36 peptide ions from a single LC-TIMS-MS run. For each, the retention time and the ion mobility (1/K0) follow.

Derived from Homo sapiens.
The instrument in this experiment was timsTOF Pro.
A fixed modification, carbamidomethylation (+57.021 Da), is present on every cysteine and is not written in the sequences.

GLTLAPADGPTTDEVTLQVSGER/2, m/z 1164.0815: 69.9 min, 1/K0 1.243
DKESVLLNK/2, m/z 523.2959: 25.2 min, 1/K0 0.867
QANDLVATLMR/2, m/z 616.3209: 65.0 min, 1/K0 0.924
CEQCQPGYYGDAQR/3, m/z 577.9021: 27.3 min, 1/K0 0.868
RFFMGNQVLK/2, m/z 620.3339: 45.0 min, 1/K0 0.964
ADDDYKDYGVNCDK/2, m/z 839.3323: 29.8 min, 1/K0 1.052
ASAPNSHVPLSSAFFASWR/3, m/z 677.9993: 72.8 min, 1/K0 0.887
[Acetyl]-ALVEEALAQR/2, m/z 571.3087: 64.5 min, 1/K0 0.925
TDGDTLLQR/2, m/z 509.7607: 32.7 min, 1/K0 0.850
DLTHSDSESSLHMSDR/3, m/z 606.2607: 31.3 min, 1/K0 0.905
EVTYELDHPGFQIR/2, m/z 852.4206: 57.2 min, 1/K0 1.107
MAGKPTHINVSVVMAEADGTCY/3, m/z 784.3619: 61.6 min, 1/K0 0.917
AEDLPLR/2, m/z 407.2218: 34.1 min, 1/K0 0.805
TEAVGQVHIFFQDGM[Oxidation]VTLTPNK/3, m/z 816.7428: 72.9 min, 1/K0 1.049
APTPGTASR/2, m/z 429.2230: 7.1 min, 1/K0 0.761
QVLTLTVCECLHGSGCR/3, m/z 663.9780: 53.4 min, 1/K0 0.930
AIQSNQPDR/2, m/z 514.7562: 9.1 min, 1/K0 0.819
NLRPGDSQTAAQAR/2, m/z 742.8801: 18.6 min, 1/K0 1.002
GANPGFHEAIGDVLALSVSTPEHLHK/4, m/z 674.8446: 73.1 min, 1/K0 0.925
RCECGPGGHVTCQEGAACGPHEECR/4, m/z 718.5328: 20.9 min, 1/K0 0.942
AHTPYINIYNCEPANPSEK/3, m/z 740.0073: 48.0 min, 1/K0 0.890
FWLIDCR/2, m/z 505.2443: 69.1 min, 1/K0 0.851
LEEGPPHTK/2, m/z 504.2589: 15.1 min, 1/K0 0.835
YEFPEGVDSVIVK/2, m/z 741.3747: 69.6 min, 1/K0 1.015
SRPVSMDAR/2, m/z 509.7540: 13.9 min, 1/K0 0.854
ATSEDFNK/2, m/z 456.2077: 11.3 min, 1/K0 0.797
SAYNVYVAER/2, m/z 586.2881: 37.5 min, 1/K0 0.895
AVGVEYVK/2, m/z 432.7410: 31.1 min, 1/K0 0.802
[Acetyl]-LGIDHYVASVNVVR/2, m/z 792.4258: 69.7 min, 1/K0 1.041
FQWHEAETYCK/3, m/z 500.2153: 37.4 min, 1/K0 0.815
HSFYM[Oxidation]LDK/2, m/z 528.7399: 31.3 min, 1/K0 0.856
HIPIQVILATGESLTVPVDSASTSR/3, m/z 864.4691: 89.2 min, 1/K0 0.970
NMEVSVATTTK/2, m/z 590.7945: 33.0 min, 1/K0 0.905
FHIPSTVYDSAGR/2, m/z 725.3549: 48.2 min, 1/K0 0.992
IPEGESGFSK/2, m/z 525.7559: 28.3 min, 1/K0 0.837
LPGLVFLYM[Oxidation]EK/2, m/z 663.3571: 80.2 min, 1/K0 0.978